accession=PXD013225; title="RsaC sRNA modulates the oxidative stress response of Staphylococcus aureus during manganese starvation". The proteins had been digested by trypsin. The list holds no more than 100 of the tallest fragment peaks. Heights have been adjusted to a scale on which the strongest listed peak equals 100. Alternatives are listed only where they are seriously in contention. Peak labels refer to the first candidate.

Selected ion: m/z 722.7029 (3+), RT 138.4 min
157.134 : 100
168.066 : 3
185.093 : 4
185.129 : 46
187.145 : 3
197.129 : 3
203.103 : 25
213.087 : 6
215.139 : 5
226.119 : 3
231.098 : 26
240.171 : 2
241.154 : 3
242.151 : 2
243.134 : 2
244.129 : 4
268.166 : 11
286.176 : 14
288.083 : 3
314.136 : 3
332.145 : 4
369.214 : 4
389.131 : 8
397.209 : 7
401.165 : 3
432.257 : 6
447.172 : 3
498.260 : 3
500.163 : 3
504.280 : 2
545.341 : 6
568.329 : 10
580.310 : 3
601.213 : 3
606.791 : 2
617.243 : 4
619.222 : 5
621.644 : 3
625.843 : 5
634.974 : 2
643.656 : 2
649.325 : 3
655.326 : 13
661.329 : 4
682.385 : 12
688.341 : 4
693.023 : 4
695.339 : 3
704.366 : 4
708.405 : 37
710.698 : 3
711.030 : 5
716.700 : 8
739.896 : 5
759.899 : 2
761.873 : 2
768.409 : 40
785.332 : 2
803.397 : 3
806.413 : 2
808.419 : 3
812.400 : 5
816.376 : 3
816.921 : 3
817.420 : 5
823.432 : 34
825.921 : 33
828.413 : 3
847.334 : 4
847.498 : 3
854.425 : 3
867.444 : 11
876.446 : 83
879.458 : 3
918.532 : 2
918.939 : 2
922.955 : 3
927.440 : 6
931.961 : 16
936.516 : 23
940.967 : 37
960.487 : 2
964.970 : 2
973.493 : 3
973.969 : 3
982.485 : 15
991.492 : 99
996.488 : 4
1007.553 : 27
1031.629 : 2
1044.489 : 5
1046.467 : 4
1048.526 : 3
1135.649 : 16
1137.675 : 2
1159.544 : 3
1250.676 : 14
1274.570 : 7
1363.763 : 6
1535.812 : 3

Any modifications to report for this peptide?
No reportable modification.

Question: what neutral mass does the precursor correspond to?
The expression (m/z − 1.00728) × 3 evaluates to 2165.087 Da.

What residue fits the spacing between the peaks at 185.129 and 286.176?
A gap of 101.047 fits threonine (T), residue mass 101.048.

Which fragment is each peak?
| m/z | ion |
|---|---|
| 432.257 | y3 |
| 545.341 | y4 |
| 708.405 | y5 |
| 823.432 | y6 |
| 936.516 | y7 |
| 1007.553 | y8 |
| 504.280 | y8^2 |
| 1135.649 | y9 |
| 568.329 | y9^2 |
| 1250.676 | y10 |
| 625.843 | y10^2 |
| 1363.763 | y11 |
| 682.385 | y11^2 |
| 739.896 | y12^2 |
| 1535.812 | y13 |
| 768.409 | y13^2 |
| 825.921 | y14^2 |
| 876.446 | y15^2 |
| 940.967 | y16^2 |
| 991.492 | y17^2 |
| 661.329 | y17^3 |
| 185.129 | b2 |
| 286.176 | b3 |
| 1159.544 | b11 |
| 806.413 | y6-17 |
| 759.899 | y13-17^2 |
| 816.921 | y14-18^2 |
| 867.444 | y15-18^2 |
| 931.961 | y16-18^2 |
| 982.485 | y17-18^2 |
| 268.166 | b3-18 |
| 397.209 | b4-18 |
| 498.260 | b5-18 |
| 785.332 | b8-18 |
| 606.791 | b12-18^2 |
| 157.134 | a2 |
| 716.700 | p-18^3 |
| 187.145 | int. LT-28 |
| 197.129 | int. LT-18 |
| 203.103 | int. TE-28 |
| 213.087 | int. TE-18 |
| 215.139 | int. LT |
| 231.098 | int. TE |
| 244.129 | int. DK |
| 288.083 | int. DGD |
| 314.136 | int. TET-18 |
| 332.145 | int. TET |
| 389.131 | int. TDGD |
| 401.165 | int. DGDI |
| 447.172 | int. TETD |

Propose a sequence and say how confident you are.
#1 ALTETDGDIDKAIDYLREK: 99%